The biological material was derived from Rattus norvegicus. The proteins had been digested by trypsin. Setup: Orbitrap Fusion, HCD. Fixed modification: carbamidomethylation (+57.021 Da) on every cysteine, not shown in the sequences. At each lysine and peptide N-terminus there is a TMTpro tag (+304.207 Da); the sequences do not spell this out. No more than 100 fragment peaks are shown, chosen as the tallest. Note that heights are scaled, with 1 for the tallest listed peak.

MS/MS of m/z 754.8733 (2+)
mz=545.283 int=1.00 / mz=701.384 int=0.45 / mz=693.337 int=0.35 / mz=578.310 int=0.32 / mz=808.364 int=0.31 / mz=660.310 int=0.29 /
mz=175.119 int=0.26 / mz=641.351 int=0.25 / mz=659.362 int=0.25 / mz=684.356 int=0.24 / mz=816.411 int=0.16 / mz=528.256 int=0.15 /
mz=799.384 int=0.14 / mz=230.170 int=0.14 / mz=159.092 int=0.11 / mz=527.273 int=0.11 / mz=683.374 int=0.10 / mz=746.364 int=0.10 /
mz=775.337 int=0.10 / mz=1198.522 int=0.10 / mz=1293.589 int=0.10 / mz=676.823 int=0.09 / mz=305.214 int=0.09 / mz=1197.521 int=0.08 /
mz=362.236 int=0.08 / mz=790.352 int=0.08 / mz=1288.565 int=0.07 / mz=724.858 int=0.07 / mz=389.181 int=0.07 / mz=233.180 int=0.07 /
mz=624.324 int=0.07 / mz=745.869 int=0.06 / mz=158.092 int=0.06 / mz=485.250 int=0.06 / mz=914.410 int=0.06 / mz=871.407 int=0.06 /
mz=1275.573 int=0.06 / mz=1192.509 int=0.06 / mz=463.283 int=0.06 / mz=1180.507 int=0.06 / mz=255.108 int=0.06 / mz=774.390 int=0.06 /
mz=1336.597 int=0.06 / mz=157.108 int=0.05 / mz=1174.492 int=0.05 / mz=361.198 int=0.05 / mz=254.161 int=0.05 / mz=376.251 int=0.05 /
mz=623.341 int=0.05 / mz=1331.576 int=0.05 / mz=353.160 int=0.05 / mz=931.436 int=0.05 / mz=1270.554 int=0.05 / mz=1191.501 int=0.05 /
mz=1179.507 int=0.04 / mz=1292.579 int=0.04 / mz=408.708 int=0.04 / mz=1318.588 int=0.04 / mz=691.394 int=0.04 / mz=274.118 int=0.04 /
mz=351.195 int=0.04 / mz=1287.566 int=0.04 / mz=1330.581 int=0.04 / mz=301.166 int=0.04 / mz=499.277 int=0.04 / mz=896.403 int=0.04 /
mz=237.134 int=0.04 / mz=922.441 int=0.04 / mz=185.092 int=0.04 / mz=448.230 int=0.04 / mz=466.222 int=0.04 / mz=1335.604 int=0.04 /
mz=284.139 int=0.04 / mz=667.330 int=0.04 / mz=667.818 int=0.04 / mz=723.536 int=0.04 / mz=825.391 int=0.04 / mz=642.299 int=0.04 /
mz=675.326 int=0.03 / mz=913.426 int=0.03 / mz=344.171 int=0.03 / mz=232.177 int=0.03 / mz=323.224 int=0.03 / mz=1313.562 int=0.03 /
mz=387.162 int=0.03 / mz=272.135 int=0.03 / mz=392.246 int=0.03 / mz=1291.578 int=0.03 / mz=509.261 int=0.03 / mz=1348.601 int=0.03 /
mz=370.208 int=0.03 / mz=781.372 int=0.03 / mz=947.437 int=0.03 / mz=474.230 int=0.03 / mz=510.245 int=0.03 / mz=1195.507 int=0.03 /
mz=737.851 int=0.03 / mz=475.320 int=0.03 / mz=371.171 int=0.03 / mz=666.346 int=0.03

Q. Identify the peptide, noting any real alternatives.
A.
1) GTDDDRPSWR (0.99)

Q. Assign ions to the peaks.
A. 175.12 y1, 361.20 y2, 448.23 y3, 545.28 y4, 701.38 y5, 351.20 y5++, 816.41 y6, 408.71 y6++, 931.44 y7, 466.22 y7++, 362.24 b1, 463.28 b2, 578.31 b3, 693.34 b4, 808.36 b5, 667.82 b9++, 157.11 y1-H2O, 158.09 y1-NH3, 344.17 y2-NH3, 527.27 y4-H2O, 528.26 y4-NH3, 683.37 y5-H2O, 684.36 y5-NH3, 799.38 y6-NH3, 913.43 y7-H2O, 914.41 y7-NH3, 675.33 b4-H2O, 790.35 b5-H2O, 947.44 b6-NH3, 745.87 p-H2O++, 746.36 p-NH3++, 185.09 internal PS, 254.16 internal RP, 272.14 internal DR, 274.12 internal SW, 353.16 internal PSW-H2O, 371.17 internal PSW, 387.16 internal DDR, 159.09 W immonium, 305.21 intact tag

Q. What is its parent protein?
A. Eukaryotic translation initiation factor 3 subunit A (Eif3a, Q1JU68), residues 981 to 990.

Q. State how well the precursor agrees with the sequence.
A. The theoretical m/z is 754.8743, which gives an error of -1.3 ppm.

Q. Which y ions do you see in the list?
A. y1, y2, y3, y4, y5, y6 and y7.